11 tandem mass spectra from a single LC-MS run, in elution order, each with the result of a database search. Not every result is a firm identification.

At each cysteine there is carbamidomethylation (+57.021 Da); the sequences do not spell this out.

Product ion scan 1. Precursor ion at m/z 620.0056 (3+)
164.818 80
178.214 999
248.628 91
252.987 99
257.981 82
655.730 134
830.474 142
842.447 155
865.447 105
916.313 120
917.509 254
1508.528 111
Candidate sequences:
1) K(gg)LTQEQVSDSQVLIR: low
Fragment ions: y7 = 830.474; y8 = 917.509; b6 = 842.447

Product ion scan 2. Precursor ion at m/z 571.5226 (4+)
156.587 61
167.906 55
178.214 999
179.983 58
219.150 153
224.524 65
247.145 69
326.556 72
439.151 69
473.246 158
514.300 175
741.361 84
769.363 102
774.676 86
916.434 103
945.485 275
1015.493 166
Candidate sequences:
1) FVFHQEQVYCPDCAKK(gg)L: low
2) FVFHQEQVYCPDCAK(gg)KL: low
Positional isomers that this scan does not fully resolve.
Fragment ions (top candidate): y7 = 945.485; y7 2+ = 473.246; b2 = 247.145; b7 = 916.434; b8 = 1015.493; a2 = 219.150

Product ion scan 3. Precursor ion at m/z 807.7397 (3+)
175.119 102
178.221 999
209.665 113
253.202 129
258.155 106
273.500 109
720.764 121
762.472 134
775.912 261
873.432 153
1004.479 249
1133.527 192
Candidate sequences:
1) KTLK(gg)ATASSSAQEMEQQLAER: low
2) K(gg)TLKATASSSAQEMEQQLAER: very low
Positional isomers that this scan does not fully resolve.
Fragment ions (top candidate): y1 = 175.119; y7 = 873.432; y8 = 1004.479; y9 = 1133.527

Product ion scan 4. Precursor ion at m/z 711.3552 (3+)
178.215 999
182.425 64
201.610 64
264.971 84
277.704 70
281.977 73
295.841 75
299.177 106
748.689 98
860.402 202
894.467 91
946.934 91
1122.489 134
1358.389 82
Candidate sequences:
1) ELAVK(gg)QVQFDPDSPETSK: low
Fragment ions: y8 = 860.402; y10 = 1122.489

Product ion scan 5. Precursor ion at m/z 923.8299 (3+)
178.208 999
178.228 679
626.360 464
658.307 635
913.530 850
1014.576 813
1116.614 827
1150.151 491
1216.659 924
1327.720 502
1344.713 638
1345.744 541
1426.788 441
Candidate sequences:
1) DVEKGELVAK(gg)EIQTTTGNQQVLVR: moderate
2) DVEK(gg)GELVAKEIQTTTGNQQVLVR: very low
Positional isomers that this scan does not fully resolve.
Fragment ions (top candidate): y8 = 913.530; y9 = 1014.576; y11 = 1216.659; y12 = 1344.713; y23 2+ = 1327.720; b6 = 658.307

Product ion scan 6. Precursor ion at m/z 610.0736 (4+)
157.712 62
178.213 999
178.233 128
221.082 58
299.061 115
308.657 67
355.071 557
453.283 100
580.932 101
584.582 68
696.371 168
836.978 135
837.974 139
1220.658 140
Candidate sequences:
1) ASDGSFSLPLK(gg)PVISQPIHDSK: low
Fragment ions: y6 = 696.371; y11 = 1220.658; y14 2+ = 836.978

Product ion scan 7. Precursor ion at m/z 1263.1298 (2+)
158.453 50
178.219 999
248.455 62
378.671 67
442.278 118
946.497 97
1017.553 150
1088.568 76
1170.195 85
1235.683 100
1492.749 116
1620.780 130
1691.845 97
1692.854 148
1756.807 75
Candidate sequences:
1) TGASFQK(gg)AQQEFAAGVFSNPAVR: high
Error: -0.3 ppm
Matched intensity: 34%
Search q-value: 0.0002
Residues whose order the peaks leave open: T1-K7, A8-Q9, Q10-F12, G15-N19, P20-R23
Fragment ions: y4 = 442.278; y9 = 946.497; y10 = 1017.553; y11 = 1088.568; y14 = 1492.749; y16 = 1691.845; y16 isotope = 1692.854

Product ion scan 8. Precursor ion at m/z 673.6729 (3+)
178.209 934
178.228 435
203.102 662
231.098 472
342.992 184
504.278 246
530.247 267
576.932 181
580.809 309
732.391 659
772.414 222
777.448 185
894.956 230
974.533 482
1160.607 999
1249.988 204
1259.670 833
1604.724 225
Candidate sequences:
1) TEDDSLVVWK(gg)EVDLTR: high
Error: +0.6 ppm
Matched intensity: 63%
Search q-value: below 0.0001
Residues whose order the peaks leave open: T1-E2, D3-V7, E11-V12, D13-R16
Fragment ions: y4 = 504.278; y6 = 732.391; y7 = 974.533; y8 = 1160.607; y8 2+ = 580.809; y9 = 1259.670; y14 2+ = 894.956; b2 = 231.098; a2 = 203.102

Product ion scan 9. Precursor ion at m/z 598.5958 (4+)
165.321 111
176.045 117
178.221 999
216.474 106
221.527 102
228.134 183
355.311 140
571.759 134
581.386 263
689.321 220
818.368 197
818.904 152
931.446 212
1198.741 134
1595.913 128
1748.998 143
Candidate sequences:
1) LNLVVKPLEK(gg)VLLEEGEAQR: very low
2) LNLVVK(gg)PLEKVLLEEGEAQR: very low
Positional isomers that this scan does not fully resolve.
Fragment ions (top candidate): y6 = 689.321; y7 = 818.368; y8 = 931.446; b2 = 228.134

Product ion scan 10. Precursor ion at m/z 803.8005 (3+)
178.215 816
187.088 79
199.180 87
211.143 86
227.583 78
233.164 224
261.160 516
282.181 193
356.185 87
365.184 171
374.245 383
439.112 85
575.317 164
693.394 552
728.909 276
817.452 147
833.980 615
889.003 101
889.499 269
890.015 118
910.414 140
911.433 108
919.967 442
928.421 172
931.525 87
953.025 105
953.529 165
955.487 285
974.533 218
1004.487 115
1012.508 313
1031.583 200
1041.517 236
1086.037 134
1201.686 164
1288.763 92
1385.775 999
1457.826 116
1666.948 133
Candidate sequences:
1) LFLLQQPLAPSGLTLK(gg)SEALR: high
Error: +0.2 ppm
Matched intensity: 57%
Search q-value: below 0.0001
Residues whose order the peaks leave open: L1-F2, L4-Q6, P7-L8, P10-S11, G12-L13, T14-L15, S17-R21
Fragment ions: y5 = 575.317; y6 = 817.452; y8 = 1031.583; y10 = 1201.686; y12 = 1385.775; y12 2+ = 693.394; y13 2+ = 728.909; y15 = 1666.948; y15 2+ = 833.980; b2 = 261.160; b3 = 374.245; y16-H2O 2+ = 889.003; y16-NH3 2+ = 889.499; y17-H2O 2+ = 953.025; y17-NH3 2+ = 953.529; a2 = 233.164; int(PL) = 211.143; int(PLA) = 282.181

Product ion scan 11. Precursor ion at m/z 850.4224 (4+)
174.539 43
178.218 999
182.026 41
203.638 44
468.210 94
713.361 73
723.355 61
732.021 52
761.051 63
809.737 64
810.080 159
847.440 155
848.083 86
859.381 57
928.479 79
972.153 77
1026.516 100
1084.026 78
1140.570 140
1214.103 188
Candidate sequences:
1) (ac)-AVDSAMELLFLDTFK(gg)HPSAEQSSHIDVVR: low
Fragment ions: y17 2+ = 1026.516; y18 2+ = 1084.026; y19 2+ = 1140.570; y20 2+ = 1214.103; y20 3+ = 809.737; y21 3+ = 847.440; b8 = 859.381; b5-H2O = 468.210

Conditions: This sample is of Homo sapiens origin. Protein digestion was performed with trypsin. Tandem mass spectra were obtained on Orbitrap Fusion Lumos by means of HCD fragmentation.